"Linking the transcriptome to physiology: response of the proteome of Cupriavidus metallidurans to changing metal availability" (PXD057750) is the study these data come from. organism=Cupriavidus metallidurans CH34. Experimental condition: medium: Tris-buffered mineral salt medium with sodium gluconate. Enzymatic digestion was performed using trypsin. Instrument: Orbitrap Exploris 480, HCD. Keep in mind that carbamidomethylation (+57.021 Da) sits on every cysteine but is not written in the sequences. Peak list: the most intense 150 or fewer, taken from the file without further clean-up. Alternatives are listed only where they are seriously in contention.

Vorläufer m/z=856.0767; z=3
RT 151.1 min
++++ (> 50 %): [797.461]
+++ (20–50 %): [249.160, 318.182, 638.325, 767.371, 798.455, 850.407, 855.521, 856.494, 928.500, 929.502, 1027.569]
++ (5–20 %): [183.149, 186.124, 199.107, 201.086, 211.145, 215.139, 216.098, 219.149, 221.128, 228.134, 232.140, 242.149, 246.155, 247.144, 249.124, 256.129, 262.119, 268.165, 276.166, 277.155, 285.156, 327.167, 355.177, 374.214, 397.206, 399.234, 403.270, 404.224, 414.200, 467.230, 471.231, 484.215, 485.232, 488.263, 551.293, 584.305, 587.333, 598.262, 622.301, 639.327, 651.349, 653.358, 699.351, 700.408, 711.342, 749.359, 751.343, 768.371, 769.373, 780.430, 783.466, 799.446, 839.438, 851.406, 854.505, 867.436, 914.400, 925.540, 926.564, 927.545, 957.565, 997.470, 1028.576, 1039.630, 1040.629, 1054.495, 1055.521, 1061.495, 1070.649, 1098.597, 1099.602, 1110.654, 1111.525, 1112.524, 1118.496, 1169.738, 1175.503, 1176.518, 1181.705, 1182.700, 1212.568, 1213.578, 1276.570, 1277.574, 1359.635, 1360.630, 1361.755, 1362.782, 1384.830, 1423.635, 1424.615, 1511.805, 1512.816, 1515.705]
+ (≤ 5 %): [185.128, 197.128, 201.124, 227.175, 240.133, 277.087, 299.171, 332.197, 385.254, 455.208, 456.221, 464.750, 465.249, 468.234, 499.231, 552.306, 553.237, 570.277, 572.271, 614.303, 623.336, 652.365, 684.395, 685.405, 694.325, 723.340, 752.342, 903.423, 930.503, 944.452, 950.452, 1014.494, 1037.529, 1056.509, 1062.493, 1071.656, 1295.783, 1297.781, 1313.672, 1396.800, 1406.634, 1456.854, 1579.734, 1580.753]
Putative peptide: YIPAWENLGVFTGGFM[+15.9949]ESFQTR (confidence 0.99)
Formula: C119H168N28O34S
Theoretical neutral mass: 2565.1998 Da
Cleavages seen: 14 of 21
From protein: Beta-lactamase family protein (Rmet_5786, Q1LB31)
Protein positions: 101-122
Organism: Cupriavidus metallidurans
Observed mass: 2565.208 Da
Stretches of unproven order: Y1-I2, W5-L8, G9-V10, G14-F15, T21-R22
Annotated peaks: [(276.166, "y2"), (404.224, "y3"), (551.293, "y4"), (638.325, "y5"), (767.371, "y6"), (914.400, "y7"), (1118.496, "y9"), (1175.503, "y10"), (1276.570, "y11"), (1423.635, "y12"), (1579.734, "y14"), (1061.495, "y18(2+)"), (277.155, "b2"), (374.214, "b3"), (749.359, "y6-H2O"), (997.470, "y8-CH4SO"), (1054.495, "y9-CH4SO"), (1111.525, "y10-CH4SO"), (1212.568, "y11-CH4SO"), (1359.635, "y12-CH4SO"), (1406.634, "y12-NH3"), (249.160, "a2"), (850.407, "precursor-NH3(3+)"), (216.098, "internal TGG"), (262.119, "internal GGF"), (285.156, "internal NLG"), (355.177, "internal PAW"), (414.200, "internal ENLG"), (598.262, "internal PAWEN"), (639.327, "y5 M+1"), (768.371, "y6 M+1"), (769.373, "y6 M+2"), (1112.524, "y10-CH4SO M+1"), (1213.578, "y11-CH4SO M+1"), (1277.574, "y11 M+1"), (1360.630, "y12-CH4SO M+1")]
Probably mixed in: VFALFGYVGTPTSQAVMPLVNQAR [z=3] - y2 246.155, b2 247.144, b3 318.182, y6 700.408, y7 797.461, y8 928.500, y9 1027.569, y14 1511.805